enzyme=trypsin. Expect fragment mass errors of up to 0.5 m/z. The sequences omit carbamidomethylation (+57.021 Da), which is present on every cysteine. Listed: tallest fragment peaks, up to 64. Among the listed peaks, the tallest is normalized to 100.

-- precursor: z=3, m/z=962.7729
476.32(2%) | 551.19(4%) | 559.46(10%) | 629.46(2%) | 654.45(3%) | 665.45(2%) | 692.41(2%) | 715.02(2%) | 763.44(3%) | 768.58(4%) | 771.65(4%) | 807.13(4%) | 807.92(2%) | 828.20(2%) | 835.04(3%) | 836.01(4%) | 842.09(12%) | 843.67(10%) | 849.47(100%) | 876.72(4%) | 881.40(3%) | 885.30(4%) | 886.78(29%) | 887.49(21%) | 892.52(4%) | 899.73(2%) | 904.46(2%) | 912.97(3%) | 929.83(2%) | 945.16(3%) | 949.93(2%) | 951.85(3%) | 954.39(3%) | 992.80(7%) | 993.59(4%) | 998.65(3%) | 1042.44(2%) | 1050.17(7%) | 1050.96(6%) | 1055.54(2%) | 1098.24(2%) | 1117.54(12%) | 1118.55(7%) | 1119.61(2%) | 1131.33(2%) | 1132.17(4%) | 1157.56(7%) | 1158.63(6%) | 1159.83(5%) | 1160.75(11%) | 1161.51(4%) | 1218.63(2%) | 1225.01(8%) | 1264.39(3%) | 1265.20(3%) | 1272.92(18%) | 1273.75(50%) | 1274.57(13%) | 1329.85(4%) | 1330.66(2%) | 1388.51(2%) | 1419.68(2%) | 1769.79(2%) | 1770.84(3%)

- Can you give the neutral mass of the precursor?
  Neutral mass: 2885.297 Da; formula: (m/z − 1.00728) × 3.

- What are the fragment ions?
  - 849.47: y23 3+
- 886.78: y24 3+
- 1272.92: y23 2+
- 1117.54: y10
- 559.46: y10 2+
- 1225.01: y22 2+
- 1050.17: y19 2+
- 992.80: y18 2+
- 1329.85: y24 2+
- 771.65: y14 2+
- 892.52: y8
- 807.13: y15 2+
- 835.04: b15 2+
- 763.44: y7
- 1770.84: b16 iso1
- 1769.79: b16
- 692.41: y6
- 476.32: y4
- 1218.63: y11

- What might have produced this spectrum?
  #1 LDLPEGYDGWQAHDATPQEASEGIMR, probability 99%

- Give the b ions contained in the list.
  b15 and b16.

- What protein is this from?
  Transglutaminase-like domain-containing protein (A0A8W8K4D7), residues 414 to 439 (not unique: other genes encoding it, 3).